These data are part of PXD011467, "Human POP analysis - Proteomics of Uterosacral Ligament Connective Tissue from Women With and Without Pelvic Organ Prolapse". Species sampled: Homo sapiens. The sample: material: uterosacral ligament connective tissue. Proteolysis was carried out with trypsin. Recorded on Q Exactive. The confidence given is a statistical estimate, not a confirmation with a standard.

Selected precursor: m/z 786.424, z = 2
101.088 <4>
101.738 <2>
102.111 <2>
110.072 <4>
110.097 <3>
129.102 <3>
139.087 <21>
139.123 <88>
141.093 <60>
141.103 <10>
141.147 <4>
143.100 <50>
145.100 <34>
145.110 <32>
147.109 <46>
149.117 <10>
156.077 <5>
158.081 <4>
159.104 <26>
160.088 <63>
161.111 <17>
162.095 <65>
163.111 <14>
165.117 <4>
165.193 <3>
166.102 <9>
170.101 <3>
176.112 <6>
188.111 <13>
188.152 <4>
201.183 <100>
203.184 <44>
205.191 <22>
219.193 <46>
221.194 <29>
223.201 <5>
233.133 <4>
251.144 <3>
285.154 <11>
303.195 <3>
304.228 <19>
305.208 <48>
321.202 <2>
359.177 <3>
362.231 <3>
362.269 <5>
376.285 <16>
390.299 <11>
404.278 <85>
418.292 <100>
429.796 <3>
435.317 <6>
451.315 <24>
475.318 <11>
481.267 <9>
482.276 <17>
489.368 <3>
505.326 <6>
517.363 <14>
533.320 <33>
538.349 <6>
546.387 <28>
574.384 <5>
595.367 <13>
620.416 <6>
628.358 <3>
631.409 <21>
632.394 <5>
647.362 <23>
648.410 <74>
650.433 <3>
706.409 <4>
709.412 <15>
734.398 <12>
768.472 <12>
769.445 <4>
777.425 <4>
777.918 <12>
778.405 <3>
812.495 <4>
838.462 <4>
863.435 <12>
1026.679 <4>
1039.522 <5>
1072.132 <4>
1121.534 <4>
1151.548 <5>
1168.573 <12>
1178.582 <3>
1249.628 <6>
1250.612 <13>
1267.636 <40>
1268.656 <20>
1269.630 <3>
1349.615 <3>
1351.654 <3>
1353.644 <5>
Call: [iTRAQ8plex]-VENSENGSK[iTRAQ8plex] [secure, 99%]
Matched intensity: 17%; Bond coverage: 8 of 8; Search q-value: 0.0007; Protein match: Myosin light chain kinase, smooth muscle (MYLK, Q15746)
Peak identities:
376.285 → a1
404.278 → b1
451.315 → y1
505.326 → a2
533.320 → b2
538.349 → y2
595.367 → y3
647.362 → b3
709.412 → y4
734.398 → b4
777.425 → precursor-H2O^2
777.918 → precursor-NH3^2
838.462 → y5
863.435 → b5
1039.522 → y7
1121.534 → b8
1151.548 → y8-NH3
1168.573 → y8